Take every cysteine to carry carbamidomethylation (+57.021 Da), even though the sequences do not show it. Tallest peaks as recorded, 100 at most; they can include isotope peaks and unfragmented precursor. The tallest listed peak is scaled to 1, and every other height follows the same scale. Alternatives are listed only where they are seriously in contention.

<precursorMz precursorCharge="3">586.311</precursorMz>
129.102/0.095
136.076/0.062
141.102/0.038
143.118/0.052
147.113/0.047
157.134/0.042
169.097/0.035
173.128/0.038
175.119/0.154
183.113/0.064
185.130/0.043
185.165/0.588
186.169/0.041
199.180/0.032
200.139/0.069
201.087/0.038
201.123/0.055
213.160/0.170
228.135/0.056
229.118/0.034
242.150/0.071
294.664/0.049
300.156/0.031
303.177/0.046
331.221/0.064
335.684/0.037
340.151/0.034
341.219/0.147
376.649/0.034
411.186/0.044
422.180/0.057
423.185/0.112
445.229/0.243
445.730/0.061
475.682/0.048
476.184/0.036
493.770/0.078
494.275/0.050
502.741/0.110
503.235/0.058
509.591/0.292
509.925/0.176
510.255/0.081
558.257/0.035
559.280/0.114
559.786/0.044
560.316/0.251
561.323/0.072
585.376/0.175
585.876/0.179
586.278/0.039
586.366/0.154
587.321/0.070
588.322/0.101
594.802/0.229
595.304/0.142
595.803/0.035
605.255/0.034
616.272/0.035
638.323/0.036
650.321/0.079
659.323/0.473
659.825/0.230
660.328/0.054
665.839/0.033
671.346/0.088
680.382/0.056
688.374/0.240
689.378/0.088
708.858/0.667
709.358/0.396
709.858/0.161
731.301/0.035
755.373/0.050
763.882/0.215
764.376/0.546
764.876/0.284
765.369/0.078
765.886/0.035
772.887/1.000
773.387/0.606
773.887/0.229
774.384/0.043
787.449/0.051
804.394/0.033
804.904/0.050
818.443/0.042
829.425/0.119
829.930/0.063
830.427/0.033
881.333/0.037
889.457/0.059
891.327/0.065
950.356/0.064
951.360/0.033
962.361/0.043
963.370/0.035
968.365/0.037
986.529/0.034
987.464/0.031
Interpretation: VIQVEAIDVSDQERR
Probability: 99%
Elemental formula: C73H125N23O27 | Monoisotopic mass: 1755.9115 Da | Matched intensity: 67% | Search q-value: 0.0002 | Stretches of unproven order: V9-D11, Q12-E13
What each peak is: y13^2 (772.887) | y12^2 (708.858) | y13^2 13C (773.387) | a2 (185.165) | y13-NH3^2 (764.376) | y11^2 (659.323) | y12^2 13C (709.358) | y13-NH3^2 13C (764.876) | y7^2 (445.229) | y11^2 13C (659.825) | y10^2 (594.802) | y13^2 13C2 (773.887) | y13-H2O^2 (763.882) | b2 (213.160) | y12^2 13C2 (709.858) | y1 (175.119) | b3 (341.219) | y10^2 13C (595.304) | y14^2 (829.425) | y9^2 (559.280) | y8^2 (502.741) | y4 (588.322) | y11-H2O^2 (650.321) | internal-IQ (242.150) | internal-QV-CO (200.139) | y2 (331.221) | y14^2 13C (829.930) | y7^2 13C (445.730) | y7 (889.457) | internal-QV (228.135) | internal-VE-CO (201.123) | y11^2 13C2 (660.328) | y4^2 (294.664) | y9^2 13C (559.786) | y13^2 13C3 (774.384) | internal-AI (185.130) | internal-AI-CO (157.134) | a2 13C (186.169) | internal-EA (201.087) | y10^2 13C2 (595.803) | internal-VE (229.118) | y14^2 13C2 (830.427) | internal-VEA (300.156)
Looks chimeric with: FPSASDM[Oxidation]ESVQGSIQR [z=3] - y2 (303.177) | y5 (560.316) | b6 (605.255) | y6 (688.374) | b8 (881.333) | b9 (968.365)

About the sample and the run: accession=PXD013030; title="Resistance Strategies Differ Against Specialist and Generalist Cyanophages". Experimental condition: organism: Synechococcus; treatment: cyanophage infection. The protease here was trypsin. MS instrument: Q Exactive | fragmentation: HCD.